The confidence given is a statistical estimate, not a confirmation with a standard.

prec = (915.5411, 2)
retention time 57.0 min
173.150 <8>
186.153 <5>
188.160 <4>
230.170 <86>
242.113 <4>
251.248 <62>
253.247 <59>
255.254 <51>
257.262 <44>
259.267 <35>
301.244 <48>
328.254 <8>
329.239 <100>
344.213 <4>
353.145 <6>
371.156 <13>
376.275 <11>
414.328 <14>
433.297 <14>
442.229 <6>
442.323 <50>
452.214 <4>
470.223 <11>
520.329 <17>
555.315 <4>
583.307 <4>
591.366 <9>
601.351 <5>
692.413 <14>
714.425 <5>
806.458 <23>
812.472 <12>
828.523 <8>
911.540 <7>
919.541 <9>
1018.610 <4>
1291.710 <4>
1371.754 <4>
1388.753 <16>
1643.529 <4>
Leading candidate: (tmt)-VIPGSEVINTASGK(tmt) (confidence 99%)
PTMs: a TMT 6/10/11-plex tag on the N-terminus and a TMT 6/10/11-plex tag on K14
Formula: C75[13C]8H142N18[15N]2O25
Theoretical neutral mass: 1829.0664 Da
Precursor error: +0.7 ppm
Measured neutral mass: 1829.068 Da
Order not shown by the fragments: G4-E6
Identified fragments: {"329.239": "b1", "230.170": "tag ion", "442.323": "b2", "301.244": "a1", "806.458": "y6", "520.329": "y3", "1388.753": "y12", "692.413": "y5", "433.297": "y2", "414.328": "a2", "371.156": "int. PGSE", "812.472": "b6", "376.275": "y1", "470.223": "int. PGSEV", "919.541": "y7", "591.366": "y4", "911.540": "b7", "1018.610": "y8", "583.307": "int. PGSEVI", "242.113": "int. PGS", "1291.710": "y11"}

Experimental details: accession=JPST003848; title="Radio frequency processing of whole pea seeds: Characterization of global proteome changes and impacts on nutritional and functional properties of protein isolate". The sample was prepared from Lathyrus oleraceus subsp. oleraceus. Sample details: material: seed protein isolate. Digestion enzyme: trypsin. These spectra were measured on Q Exactive.